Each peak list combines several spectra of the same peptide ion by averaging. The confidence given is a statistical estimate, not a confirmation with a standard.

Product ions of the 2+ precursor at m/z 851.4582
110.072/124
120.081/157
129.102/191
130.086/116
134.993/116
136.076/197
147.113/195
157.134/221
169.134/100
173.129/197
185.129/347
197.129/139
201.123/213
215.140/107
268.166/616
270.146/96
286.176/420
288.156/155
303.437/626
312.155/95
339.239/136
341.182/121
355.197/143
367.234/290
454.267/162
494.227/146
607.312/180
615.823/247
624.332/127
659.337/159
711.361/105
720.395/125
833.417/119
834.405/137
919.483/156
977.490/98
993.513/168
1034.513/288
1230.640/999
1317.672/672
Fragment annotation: 129.102 [y1-H2O]; 130.086 [y1-NH3]; 147.113 [y1]; 157.134 [a2]; 169.134 [int. PV-CO]; 173.129 [int. TV-CO]; 185.129 [b2]; 197.129 [int. PV]; 201.123 [int. TV]; 215.140 [int. LT]; 268.166 [b3-H2O]; 270.146 [int. TVS-H2O]; 286.176 [b3]; 288.156 [int. TVS]; 312.155 [int. PVD]; 367.234 [b4-H2O]; 454.267 [b5-H2O]; 494.227 [y4]; 607.312 [y5]; 615.823 [y11(2+)]; 624.332 [int. PVDAQI]; 659.337 [y12(2+)]; 720.395 [y6]; 919.483 [y8]; 1034.513 [y9]; 1230.640 [y11]; 1317.672 [y12]
Peptide call: ALTVSPVDAQIIDMTK (prob. 99%)
PTMs: none; Elemental formula: C74H128N18O25S; Theoretical neutral mass: 1700.9019 Da; Share of listed intensity explained: 75%; Bonds covered: 10 of 15

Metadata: The sample was sourced from Escherichia coli. Acquired with HCD fragmentation.